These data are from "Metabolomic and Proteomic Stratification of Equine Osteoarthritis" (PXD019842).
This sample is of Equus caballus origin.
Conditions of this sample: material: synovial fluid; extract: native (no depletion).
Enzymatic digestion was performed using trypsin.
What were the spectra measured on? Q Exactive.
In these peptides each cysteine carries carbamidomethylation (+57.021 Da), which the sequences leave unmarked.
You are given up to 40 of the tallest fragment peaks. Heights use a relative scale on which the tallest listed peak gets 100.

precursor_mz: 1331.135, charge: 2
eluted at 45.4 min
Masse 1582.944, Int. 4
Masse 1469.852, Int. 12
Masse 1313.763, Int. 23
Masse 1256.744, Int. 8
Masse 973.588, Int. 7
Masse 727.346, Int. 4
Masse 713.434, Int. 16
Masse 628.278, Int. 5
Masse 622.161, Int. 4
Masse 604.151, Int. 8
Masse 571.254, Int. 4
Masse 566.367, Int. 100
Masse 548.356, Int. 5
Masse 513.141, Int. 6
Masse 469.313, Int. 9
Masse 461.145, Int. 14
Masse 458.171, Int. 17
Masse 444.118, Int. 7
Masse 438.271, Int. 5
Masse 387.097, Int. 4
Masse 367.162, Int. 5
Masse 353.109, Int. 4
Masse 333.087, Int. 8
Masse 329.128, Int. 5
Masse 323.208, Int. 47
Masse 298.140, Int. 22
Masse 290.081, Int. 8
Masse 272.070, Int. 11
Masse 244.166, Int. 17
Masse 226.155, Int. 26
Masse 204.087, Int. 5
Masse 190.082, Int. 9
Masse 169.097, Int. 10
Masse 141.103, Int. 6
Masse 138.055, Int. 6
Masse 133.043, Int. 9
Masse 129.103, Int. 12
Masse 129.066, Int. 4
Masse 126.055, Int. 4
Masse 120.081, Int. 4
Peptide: ECN[Deamidated]GCPAECLGVGPSVFIFPPKPK
Match probability: 0.90
Elemental formula: C118H181N29O35S3 | Explained intensity: 85% | Protein match: Immunoglobulin heavy constant mu (IGHM, A0A5F5PLA4) | Protein's organism: Equus caballus | Precursor neutral mass: 2660.255 Da
Fragment assignments:
566.367  y(5)
323.208  int PPK
226.155  y(2)-H2O
1313.763  y(12)
298.140  int PAE
458.171  int CPAE
244.166  y(2)
713.434  y(6)
1469.852  y(14)
129.103  y(1)-H2O
272.070  b(2)-H2O
169.097  int PA
133.043  imm(C(cam))
469.313  y(4)
1256.744  y(11)
290.081  b(2)
333.087  int CN[Deamidated]G
604.151  b(5)-H2O
973.588  y(8)
444.118  b(4)-H2O
141.103  int PA-CO
628.278  int PAECLG
329.128  int CPA
120.081  imm(F)
387.097  b(3)-H2O
571.254  int PAECL
622.161  b(5)
1582.944  y(15)